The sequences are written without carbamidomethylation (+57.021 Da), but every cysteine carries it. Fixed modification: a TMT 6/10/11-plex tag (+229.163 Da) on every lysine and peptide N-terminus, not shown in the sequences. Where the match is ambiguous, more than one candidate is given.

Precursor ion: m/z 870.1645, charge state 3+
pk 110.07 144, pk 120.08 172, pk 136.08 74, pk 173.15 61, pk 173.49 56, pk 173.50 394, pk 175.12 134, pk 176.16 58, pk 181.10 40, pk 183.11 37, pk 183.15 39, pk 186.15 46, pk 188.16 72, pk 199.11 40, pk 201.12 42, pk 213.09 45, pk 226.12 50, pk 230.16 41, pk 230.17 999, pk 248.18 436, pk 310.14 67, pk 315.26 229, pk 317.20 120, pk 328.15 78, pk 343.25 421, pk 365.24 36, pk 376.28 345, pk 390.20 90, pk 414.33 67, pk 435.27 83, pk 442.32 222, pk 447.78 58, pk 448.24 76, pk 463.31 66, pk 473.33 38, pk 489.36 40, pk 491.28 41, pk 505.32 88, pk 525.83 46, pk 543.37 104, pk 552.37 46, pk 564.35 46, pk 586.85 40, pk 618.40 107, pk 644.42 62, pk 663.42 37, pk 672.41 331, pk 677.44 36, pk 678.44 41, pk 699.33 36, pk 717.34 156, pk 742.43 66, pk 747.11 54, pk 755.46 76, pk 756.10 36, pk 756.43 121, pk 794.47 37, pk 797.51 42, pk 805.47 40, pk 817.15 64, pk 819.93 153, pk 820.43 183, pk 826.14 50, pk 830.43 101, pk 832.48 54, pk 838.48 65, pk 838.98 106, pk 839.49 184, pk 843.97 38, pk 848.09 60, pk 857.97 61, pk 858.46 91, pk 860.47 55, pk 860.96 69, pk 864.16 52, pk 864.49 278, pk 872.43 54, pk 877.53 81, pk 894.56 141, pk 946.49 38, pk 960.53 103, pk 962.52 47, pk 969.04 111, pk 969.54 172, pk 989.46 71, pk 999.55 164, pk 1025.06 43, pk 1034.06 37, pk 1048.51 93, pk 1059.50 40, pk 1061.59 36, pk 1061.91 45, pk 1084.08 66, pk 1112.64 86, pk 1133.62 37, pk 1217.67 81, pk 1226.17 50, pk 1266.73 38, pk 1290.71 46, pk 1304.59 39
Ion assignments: y5 = 797.51, y6 +P = 894.56, y6 2+ = 447.78, y7 2+ +R = 525.83, y9 +SE = 1266.73, y12 2+ +IMV = 805.47, y15 2+ +PTE = 969.04, y17 2+ +TE = 1084.08, y18 2+ +V = 1133.62, b1 +L = 343.25, b2 +V = 442.32, b3 +T = 543.37, b4 +E = 672.41, b7 +PTE = 999.55, b8 +I = 1112.64, b13 2+ = 857.97, y6-NH3 = 877.53, y15-NH3 2+ = 960.53, a1 = 315.26, a2 = 414.33, a4 = 644.42, parent-H2O 3+ = 864.16, parent-NH3 3+ = 864.49, TEP-H2O internal = 310.14, TEP internal = 328.15, PPK internal = 552.37, intact tag = 230.17, b13 2+ isotope = 858.46, y15 2+ isotope = 969.54
Ranked matches:
#1 LVTEPTEIMVSERPPKPLN 0.98
Species: Sus scrofa | Precursor neutral mass: 2607.472 Da | Order not shown by the fragments: P5-E7, M9-V10, S11-E12, P15-N19

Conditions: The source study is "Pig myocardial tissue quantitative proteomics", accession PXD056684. The sample material stems from Sus scrofa domesticus. Experimental condition: strain: Large White; material: myocardial tissue. Digestion enzyme: trypsin. Fragmentation by HCD; spectra measured on Orbitrap Fusion.